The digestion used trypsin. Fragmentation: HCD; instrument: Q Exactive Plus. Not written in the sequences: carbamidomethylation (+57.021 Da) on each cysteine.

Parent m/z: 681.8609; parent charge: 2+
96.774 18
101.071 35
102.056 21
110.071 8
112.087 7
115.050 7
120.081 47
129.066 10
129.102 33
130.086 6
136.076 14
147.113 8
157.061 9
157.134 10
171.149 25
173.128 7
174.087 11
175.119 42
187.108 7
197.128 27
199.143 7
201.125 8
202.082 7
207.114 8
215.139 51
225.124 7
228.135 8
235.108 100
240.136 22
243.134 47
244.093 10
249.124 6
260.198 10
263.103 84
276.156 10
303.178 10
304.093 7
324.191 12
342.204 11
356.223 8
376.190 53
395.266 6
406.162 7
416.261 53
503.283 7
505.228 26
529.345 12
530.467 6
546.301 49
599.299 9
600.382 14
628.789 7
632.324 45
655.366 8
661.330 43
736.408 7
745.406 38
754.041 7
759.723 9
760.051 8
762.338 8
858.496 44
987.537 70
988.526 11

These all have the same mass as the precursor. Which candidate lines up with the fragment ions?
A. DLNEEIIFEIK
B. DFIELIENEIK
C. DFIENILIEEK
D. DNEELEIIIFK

The answer is B, DFIELIENEIK. The b and y ions that match come to 2 for A, 10 for B, 7 for C and 1 for D.

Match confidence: 99%
Peak identities: 235.108 = a2, 263.103 = b2, 987.537 = y8, 376.190 = b3, 215.139 = int. IE-CO, 243.134 = int. IE, 120.081 = imm(F), 632.324 = y5, 858.496 = y7, 745.406 = y6, 129.102 = y1-H2O, 505.228 = b4, 102.056 = imm(E), 244.093 = int. EN, 260.198 = y2, 147.113 = y1, 503.283 = y4, 225.124 = int. IE-H2O, 130.086 = y1-NH3